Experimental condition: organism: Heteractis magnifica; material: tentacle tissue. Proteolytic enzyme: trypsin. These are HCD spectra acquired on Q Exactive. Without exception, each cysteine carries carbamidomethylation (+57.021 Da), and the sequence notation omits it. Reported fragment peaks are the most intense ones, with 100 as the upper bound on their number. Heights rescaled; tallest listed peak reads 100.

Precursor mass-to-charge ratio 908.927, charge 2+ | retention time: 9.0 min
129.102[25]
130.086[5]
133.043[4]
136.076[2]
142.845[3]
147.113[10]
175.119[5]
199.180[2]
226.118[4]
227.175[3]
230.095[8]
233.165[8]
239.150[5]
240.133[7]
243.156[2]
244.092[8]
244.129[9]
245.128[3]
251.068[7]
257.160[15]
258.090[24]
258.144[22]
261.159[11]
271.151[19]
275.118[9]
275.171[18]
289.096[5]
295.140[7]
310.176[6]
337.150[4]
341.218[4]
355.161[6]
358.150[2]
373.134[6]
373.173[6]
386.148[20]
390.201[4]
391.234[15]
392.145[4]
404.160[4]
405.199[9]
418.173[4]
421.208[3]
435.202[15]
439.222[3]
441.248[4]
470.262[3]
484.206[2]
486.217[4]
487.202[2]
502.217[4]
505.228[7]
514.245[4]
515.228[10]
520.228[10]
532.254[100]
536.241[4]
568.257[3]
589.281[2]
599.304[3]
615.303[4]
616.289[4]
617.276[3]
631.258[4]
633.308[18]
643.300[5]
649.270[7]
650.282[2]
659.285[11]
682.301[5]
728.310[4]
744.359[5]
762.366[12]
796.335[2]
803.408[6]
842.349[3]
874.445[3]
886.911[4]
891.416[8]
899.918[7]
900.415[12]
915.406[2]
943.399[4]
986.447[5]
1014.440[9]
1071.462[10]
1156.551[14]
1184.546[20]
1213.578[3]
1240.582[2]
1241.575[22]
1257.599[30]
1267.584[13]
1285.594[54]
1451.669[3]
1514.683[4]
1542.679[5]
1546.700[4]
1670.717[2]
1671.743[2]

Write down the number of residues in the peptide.
Length: 17 residues.

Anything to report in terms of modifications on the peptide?
The answer is no.

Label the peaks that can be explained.
129.102: y(1)-H2O; 130.086: y(1)-NH3; 133.043: Imm-C(cam); 147.113: y(1); 230.095: internal-PC-CO; 243.156: a(3); 244.092: internal-EN; 257.160: y(2)-H2O; 258.090: internal-PC; 258.144: y(2)-NH3; 271.151: b(3); 275.171: y(2); 289.096: internal-CQ; 386.148: internal-PCQ; 418.173: y(3)-NH3; 435.202: y(3); 514.245: y(4)-H2O; 515.228: y(4)-NH3; 532.254: y(4); 633.308: y(5); 643.300: b(13)++; 728.310: b(7); 803.408: y(7); 842.349: b(8); 874.445: y(8); 899.918: prec-H2O++; 900.415: prec-NH3++; 915.406: a(9); 943.399: b(9); 986.447: a(10); 1014.440: b(10); 1071.462: b(11); 1156.551: a(12); 1184.546: b(12); 1257.599: a(13); 1267.584: b(13)-H2O; 1285.594: b(13); 1514.683: a(15); 1542.679: b(15); 1546.700: y(14)

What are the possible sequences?
1. GGRPACENTAGLTPCQK, probability 0.99

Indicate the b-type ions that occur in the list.
b3, b7, b8, b9, b10, b11, b12, b13 and b15.

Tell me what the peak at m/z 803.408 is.
The identity of the m/z 803.408 peak is y(7): the last 7 residues (GLTPCQK), charge 1+.

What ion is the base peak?
The ion observed at m/z 532.254 is y(4). It represents the last 4 residues (PCQK), charge 1+.

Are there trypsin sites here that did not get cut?
None.